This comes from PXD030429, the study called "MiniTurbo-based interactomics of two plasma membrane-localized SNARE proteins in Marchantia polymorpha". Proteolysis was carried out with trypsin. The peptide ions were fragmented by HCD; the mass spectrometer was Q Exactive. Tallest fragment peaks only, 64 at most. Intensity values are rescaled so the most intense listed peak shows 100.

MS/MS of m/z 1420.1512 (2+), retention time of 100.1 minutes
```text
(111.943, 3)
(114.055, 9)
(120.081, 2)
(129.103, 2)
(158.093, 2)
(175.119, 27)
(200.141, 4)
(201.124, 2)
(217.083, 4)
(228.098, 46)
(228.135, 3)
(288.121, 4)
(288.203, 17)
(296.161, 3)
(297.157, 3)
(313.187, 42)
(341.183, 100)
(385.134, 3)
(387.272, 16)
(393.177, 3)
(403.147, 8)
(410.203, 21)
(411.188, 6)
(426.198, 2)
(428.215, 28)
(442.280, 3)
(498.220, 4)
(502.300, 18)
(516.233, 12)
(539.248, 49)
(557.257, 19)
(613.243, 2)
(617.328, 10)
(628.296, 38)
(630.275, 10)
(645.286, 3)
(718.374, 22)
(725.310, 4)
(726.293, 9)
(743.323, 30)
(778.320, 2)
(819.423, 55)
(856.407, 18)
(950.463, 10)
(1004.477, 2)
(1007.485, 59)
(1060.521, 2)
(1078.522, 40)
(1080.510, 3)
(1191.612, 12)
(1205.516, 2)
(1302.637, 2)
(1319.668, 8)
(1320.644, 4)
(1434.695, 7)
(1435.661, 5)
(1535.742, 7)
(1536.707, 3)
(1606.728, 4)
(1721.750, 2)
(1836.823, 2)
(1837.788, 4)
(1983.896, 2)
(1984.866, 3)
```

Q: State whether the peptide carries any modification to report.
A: Yes, the peptide is modified: acetylation on the N-terminus.

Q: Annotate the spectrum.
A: {"114.055": "b(1)", "120.081": "F immonium", "158.093": "y(1)-NH3", "175.119": "y(1)", "200.141": "internal-NI-CO", "201.124": "internal-IS", "217.083": "internal-SE", "228.098": "b(2)", "228.135": "internal-NI", "288.121": "internal-SEA", "288.203": "y(2)", "313.187": "a(3)", "341.183": "b(3)", "387.272": "y(3)", "403.147": "internal-SEAD", "410.203": "b(4)-H2O", "411.188": "b(4)-NH3", "428.215": "b(4)", "502.300": "y(4)", "539.248": "b(5)-H2O", "557.257": "b(5)", "617.328": "y(5)", "628.296": "b(6)", "718.374": "y(6)", "725.310": "b(7)-H2O", "726.293": "b(7)-NH3", "743.323": "b(7)", "819.423": "y(7)", "856.407": "b(8)", "950.463": "y(8)", "1007.485": "y(9)", "1060.521": "y(10)-H2O", "1078.522": "y(10)", "1191.612": "y(11)", "1302.637": "y(12)-NH3", "1319.668": "y(12)", "1434.695": "y(13)", "1535.742": "y(14)", "1836.823": "y(17)", "1983.896": "y(18)"}

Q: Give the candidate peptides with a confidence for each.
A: [Acetyl]-ANISEADIFDDATDQLAGMTTDDVLR
P(correct): 99%
Other possibilities: none in contention

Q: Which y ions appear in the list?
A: y1, y2, y3, y4, y5, y6, y7, y8, y9, y10, y11, y12, y13, y14, y17 and y18.

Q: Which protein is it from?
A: AAA+ ATPase domain-containing protein (AXG93_862s1010, A0A176WJA4), residues 2 to 27.

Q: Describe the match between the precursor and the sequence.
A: m/z (calc) = 1420.1506; error = +0.5 ppm.